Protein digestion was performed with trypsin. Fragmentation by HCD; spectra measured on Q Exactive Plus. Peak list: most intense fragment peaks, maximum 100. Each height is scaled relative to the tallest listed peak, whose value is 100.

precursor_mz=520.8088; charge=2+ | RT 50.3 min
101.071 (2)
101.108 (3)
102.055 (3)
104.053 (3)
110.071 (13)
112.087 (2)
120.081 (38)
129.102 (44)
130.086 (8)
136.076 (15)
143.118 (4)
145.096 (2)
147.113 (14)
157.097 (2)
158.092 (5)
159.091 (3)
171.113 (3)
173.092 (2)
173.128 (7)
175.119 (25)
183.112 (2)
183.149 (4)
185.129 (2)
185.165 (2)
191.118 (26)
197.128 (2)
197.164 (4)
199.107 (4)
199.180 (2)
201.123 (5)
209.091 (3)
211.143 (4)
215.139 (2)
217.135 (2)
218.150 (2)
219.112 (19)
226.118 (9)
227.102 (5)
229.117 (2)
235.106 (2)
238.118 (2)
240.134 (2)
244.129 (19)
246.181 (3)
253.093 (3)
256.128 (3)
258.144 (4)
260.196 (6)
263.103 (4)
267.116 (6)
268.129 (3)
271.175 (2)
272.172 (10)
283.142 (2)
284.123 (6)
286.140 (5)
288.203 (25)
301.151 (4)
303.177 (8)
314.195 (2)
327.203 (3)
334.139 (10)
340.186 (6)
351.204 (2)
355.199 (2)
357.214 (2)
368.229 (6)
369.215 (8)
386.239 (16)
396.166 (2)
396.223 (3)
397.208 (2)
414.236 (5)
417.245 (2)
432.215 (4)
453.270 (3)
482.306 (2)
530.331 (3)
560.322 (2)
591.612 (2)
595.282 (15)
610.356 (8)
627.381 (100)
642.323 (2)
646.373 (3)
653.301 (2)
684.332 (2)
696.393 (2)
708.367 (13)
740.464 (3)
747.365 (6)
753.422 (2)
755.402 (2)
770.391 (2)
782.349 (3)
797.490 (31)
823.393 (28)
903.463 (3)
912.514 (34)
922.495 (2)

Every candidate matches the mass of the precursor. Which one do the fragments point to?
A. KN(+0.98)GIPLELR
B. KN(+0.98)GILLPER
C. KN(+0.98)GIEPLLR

KN(+0.98)GIPLELR, labeled A.

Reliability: secure
Annotation:
| m/z | ion |
|---|---|
| 175.119 | y1 |
| 288.203 | y2 |
| 417.245 | y3 |
| 530.331 | y4 |
| 627.381 | y5 |
| 314.195 | y5++ |
| 740.464 | y6 |
| 797.490 | y7 |
| 912.514 | y8 |
| 244.129 | b2 |
| 301.151 | b3 |
| 414.236 | b4 |
| 753.422 | b7 |
| 158.092 | y1-NH3 |
| 271.175 | y2-NH3 |
| 610.356 | y5-NH3 |
| 226.118 | b2-H2O |
| 227.102 | b2-NH3 |
| 283.142 | b3-H2O |
| 284.123 | b3-NH3 |
| 396.223 | b4-H2O |
| 397.208 | b4-NH3 |
| 199.107 | b4-NH3++ |
| 101.108 | a1 |
| 386.239 | a4 |
| 286.140 | int. N(+0.98)GI |
| 340.186 | int. PLE |
| 453.270 | int. IPLE |
| 102.055 | imm E |
| 112.087 | imm R-NH3 |